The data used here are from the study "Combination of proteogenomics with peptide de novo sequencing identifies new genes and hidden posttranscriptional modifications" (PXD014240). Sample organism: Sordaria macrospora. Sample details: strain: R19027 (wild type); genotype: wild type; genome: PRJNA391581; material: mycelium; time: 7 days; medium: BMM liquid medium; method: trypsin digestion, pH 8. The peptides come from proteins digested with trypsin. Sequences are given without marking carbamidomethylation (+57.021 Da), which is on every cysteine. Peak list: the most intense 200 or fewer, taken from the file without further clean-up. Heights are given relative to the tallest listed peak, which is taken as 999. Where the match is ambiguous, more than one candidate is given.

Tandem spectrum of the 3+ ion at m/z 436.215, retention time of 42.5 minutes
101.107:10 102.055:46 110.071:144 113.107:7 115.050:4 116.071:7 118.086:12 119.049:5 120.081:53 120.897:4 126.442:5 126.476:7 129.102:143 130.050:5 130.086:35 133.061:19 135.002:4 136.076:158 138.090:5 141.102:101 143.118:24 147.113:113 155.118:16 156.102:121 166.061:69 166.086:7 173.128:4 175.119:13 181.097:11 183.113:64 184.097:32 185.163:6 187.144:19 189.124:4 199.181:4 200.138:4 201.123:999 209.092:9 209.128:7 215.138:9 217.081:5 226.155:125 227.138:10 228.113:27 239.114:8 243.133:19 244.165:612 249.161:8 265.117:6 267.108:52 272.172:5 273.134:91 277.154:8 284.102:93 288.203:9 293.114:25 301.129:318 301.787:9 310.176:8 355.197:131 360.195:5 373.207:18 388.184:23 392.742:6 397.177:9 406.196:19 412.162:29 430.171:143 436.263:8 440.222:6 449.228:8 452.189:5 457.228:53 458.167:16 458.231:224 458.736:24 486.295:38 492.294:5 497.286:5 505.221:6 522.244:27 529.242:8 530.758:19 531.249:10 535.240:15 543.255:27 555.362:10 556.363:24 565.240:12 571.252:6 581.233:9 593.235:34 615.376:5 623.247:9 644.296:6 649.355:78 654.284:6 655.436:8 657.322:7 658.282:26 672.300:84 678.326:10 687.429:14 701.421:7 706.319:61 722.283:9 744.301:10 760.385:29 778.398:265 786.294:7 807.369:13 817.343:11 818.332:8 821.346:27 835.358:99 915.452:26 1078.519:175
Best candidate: DIYHEYLEPK
Estimated confidence: 0.99
Mods: none
Formula: C61H87N13O19
Calculated monoisotopic mass: 1305.6241 Da
Explained intensity: 76%
Backbone bonds with an ion: 8 of 9
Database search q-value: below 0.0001
From protein: N-acetylgalactosaminide beta-1,3-galactosyltransferase (SMACR_03630, A0A8S9A517)
Position in protein: 369-378
Protein's organism: Sordaria macrospora
Order not shown by the fragments: D1-I2
Marked peaks: 101.11 [imm. K], 102.06 [imm. E], 110.07 [imm. H], 129.10 [y1-H2O], 130.09 [y1-NH3], 136.08 [imm. Y], 147.11 [y1], 201.12 [a2], 215.14 [internal LE-CO], 226.16 [y2-H2O], 227.14 [y2-NH3], 239.11 [internal HE-CO], 243.13 [internal LE], 244.17 [y2], 249.16 [internal IY-CO], 265.12 [internal EY-CO], 267.11 [internal HE], 273.13 [internal YH-CO], 277.15 [internal IY], 293.11 [internal EY], 301.13 [internal YH], 355.20 [y3-H2O], 373.21 [y3], 388.18 [internal EYL-H2O], 406.20 [internal EYL], 412.16 [internal YHE-H2O], 430.17 [internal YHE], 449.23 [y7-H2O²⁺], 458.23 [y7²⁺], 458.74 [y7²⁺ iso1], 486.30 [y4], 529.24 [b4], 530.76 [y8-H2O²⁺], 531.25 [y8-NH3²⁺], 535.24 [internal EYLE], 543.26 [internal IYHE], 593.24 [internal YHEY], 649.36 [y5], 658.28 [b5], 760.39 [y6-H2O], 778.40 [y6], 821.35 [b6], 915.45 [y7], 1078.52 [y8]